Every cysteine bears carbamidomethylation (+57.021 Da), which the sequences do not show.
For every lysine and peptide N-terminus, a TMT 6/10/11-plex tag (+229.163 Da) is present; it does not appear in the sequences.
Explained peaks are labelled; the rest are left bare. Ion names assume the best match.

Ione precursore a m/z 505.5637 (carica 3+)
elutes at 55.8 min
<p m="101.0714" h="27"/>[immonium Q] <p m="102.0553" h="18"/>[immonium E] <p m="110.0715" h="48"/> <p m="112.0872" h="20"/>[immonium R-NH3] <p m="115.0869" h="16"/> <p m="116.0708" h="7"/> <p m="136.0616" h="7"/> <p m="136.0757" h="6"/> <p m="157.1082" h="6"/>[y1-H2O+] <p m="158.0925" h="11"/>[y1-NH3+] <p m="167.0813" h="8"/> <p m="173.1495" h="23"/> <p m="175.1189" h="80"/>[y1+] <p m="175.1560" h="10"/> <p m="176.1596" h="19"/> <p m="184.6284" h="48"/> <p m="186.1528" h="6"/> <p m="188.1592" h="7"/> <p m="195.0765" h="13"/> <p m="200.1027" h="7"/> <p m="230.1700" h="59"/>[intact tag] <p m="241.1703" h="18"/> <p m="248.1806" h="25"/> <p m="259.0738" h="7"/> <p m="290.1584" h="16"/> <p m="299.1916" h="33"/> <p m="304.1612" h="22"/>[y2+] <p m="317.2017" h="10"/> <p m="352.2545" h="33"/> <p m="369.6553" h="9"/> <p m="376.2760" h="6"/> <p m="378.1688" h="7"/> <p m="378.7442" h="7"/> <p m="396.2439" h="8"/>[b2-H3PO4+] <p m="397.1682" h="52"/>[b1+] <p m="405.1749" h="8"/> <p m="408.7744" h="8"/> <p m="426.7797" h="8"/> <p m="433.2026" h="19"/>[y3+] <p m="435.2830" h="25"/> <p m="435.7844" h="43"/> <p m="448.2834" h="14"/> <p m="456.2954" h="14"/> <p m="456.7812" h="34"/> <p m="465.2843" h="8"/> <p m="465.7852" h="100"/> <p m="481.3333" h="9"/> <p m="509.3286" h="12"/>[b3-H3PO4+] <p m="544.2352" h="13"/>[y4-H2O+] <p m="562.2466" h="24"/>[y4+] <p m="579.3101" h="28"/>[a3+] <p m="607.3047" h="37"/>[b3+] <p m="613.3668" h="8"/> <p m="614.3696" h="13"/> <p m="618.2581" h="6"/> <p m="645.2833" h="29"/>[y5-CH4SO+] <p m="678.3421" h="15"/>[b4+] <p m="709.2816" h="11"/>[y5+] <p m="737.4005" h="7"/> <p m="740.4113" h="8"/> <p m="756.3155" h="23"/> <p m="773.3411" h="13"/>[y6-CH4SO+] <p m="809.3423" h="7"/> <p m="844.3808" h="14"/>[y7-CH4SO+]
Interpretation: S(+79.97)PLAQM(+15.99)EEER, 99%
PTMs: phosphorylation on S1 and oxidation on M6
Elemental formula: C56[13C]4H101N15[15N]O25PS
Matched intensity: 41%
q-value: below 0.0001
Source protein: Septin-7 (Septin7, O55131)
Residues: 333-342
Species: Mus musculus
Measured neutral mass: 1513.669 Da
Order not fixed by the main ion series: P2-L3

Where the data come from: The biological material was derived from Mus musculus. Sample conditions: method: TMT labelled, phosphopeptide enrichment, LC-MS/MS. Protease for the digest: trypsin. Fragmentation type: HCD.